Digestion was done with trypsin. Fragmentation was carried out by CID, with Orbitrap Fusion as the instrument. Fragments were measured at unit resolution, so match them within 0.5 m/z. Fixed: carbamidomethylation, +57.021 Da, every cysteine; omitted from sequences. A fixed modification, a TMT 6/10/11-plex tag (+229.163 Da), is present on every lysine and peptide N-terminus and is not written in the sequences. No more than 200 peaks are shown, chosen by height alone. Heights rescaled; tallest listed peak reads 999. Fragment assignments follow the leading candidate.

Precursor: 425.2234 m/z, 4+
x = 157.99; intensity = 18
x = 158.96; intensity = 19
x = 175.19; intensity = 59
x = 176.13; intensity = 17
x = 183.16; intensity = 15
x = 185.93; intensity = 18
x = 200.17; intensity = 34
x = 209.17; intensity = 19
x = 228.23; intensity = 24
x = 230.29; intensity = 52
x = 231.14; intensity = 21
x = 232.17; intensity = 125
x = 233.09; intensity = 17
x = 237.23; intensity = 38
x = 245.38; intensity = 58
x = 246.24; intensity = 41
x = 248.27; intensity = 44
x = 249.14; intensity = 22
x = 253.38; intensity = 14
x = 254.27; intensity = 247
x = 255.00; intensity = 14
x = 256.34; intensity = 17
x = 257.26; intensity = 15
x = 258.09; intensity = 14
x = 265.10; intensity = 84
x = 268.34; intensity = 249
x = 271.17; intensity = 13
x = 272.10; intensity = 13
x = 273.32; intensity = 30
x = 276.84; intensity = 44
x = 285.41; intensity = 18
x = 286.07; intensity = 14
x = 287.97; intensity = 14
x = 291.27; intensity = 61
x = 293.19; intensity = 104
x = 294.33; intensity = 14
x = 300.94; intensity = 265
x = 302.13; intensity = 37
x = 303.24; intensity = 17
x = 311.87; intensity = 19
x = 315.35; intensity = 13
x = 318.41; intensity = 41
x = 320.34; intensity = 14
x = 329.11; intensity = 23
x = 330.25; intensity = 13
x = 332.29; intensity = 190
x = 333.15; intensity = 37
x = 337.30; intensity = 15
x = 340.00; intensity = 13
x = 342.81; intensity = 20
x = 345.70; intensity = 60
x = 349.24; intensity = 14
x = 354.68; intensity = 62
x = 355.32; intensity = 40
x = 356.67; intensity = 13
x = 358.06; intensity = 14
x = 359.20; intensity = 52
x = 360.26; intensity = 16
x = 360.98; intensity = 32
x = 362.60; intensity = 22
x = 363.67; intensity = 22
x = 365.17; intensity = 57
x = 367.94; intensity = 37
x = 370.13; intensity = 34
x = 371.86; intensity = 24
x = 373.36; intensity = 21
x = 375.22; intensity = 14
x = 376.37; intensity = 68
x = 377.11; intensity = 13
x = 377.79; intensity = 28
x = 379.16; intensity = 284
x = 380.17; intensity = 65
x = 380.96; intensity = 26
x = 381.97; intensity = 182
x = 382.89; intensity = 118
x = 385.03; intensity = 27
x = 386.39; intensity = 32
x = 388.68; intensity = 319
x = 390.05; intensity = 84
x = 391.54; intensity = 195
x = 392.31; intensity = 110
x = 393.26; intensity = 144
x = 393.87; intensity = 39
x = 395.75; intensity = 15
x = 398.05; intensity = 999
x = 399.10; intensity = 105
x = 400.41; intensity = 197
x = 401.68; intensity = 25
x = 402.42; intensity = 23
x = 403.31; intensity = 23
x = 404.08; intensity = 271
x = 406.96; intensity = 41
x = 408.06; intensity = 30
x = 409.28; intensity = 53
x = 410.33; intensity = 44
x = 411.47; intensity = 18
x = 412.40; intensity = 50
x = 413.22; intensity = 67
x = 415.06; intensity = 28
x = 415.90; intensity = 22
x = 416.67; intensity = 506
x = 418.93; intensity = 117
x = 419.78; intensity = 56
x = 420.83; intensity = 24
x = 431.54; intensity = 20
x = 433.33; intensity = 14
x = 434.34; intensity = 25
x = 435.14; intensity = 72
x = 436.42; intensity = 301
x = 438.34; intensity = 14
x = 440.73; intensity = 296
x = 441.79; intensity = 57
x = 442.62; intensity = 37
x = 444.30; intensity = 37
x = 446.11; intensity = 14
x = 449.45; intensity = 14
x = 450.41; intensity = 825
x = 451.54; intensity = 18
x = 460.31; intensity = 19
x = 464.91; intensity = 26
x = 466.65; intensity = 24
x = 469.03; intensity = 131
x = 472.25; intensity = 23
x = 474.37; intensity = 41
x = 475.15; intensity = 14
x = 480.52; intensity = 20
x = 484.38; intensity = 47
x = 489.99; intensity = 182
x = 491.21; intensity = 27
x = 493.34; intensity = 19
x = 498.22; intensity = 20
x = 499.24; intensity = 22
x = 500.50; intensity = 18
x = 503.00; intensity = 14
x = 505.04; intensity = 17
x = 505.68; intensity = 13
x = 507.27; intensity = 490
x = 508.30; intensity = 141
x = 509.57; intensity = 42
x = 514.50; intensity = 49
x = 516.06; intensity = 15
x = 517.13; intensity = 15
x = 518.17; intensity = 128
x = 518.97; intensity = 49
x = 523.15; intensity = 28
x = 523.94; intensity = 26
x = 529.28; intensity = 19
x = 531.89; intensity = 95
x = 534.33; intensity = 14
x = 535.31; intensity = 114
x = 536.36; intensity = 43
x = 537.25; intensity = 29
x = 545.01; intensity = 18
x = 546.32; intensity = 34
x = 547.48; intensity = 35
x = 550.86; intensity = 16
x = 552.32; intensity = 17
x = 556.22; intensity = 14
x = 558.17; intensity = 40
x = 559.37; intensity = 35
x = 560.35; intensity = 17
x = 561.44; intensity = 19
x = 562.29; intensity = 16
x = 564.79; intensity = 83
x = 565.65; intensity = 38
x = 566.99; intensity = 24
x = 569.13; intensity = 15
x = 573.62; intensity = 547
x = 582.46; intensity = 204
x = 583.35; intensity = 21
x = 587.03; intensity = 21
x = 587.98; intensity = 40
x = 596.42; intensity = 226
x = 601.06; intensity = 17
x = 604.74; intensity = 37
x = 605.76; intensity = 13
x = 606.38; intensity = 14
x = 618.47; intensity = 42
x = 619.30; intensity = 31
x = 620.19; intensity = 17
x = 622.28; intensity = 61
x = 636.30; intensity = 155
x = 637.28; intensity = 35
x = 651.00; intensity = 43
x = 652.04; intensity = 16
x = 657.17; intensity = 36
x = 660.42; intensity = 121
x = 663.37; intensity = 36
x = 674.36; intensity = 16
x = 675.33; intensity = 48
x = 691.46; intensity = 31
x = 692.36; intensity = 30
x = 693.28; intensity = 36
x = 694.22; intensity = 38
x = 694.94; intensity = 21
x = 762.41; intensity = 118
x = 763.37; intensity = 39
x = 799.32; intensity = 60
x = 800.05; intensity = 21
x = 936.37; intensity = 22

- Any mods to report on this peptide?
  Nope.

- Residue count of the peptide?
  It contains 12 residues.

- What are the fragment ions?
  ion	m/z
y2	232.17
y4++	254.27
b3++	268.34
b4++	332.29
y3	379.16
b5++	381.97
y9+++	388.68
b8+++ or b2	398.05
y6++	400.41
b6++	450.41
y7++	469.03
y4	507.27
y4 iso1	508.30
y8++	518.17
b7++	531.89
b3	535.31
b3 iso1	536.36
y9++	582.46
b8++	596.42
y5	636.30
y5 iso1	637.28
b9++	660.42
b4	663.37
b5	762.41
b5 iso1	763.37
y6	799.32
y7	936.37

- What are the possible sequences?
  APHQVHYEQFGR (almost certain, 99%)

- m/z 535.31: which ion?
  m/z 535.31 represents b3, namely the first 3 residues (APH), charge 1+.